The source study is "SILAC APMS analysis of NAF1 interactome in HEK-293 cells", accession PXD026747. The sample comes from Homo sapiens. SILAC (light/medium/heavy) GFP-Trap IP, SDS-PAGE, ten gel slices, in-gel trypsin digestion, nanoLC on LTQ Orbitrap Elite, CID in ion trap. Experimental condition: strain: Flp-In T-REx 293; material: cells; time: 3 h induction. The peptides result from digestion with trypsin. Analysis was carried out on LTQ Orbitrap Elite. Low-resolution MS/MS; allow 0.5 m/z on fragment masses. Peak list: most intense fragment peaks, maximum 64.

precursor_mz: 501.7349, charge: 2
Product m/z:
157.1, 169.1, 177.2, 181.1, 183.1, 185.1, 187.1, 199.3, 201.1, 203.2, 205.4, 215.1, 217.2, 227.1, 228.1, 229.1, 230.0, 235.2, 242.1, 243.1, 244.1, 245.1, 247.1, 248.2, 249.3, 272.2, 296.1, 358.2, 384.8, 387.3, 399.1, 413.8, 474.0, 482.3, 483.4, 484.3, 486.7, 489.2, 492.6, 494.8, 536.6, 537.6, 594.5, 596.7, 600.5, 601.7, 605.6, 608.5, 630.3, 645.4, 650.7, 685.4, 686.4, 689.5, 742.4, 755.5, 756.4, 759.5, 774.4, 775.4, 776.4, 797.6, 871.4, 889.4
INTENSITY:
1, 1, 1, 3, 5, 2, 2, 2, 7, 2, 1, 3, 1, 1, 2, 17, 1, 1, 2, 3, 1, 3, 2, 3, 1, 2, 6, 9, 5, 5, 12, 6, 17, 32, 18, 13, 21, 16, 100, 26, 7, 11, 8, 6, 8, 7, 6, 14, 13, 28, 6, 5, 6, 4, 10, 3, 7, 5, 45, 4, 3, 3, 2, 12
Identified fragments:
181.1	y(1)
229.1	b(2)
296.1	y(2)
358.2	b(3)
482.3	y(3)
492.6	p-H2O²⁺
645.4	y(4)
689.5	b(5)-H2O
756.4	y(5)-H2O
774.4	y(5)
775.4	y(5) iso1
889.4	y(6)
Call: LDEYWDR[Label:13C(6)]
ID confidence: almost certain
Also possible: none
Modified residues: a heavy SILAC label on R7 | Monoisotopic mass: 1001.4550 Da | Intensity explained: 46% | Bonds covered: 6 of 6 | Source protein: tRNA (34-2'-O)-methyltransferase regulator WDR6 (WDR6, Q9NNW5) | Protein positions: 840-846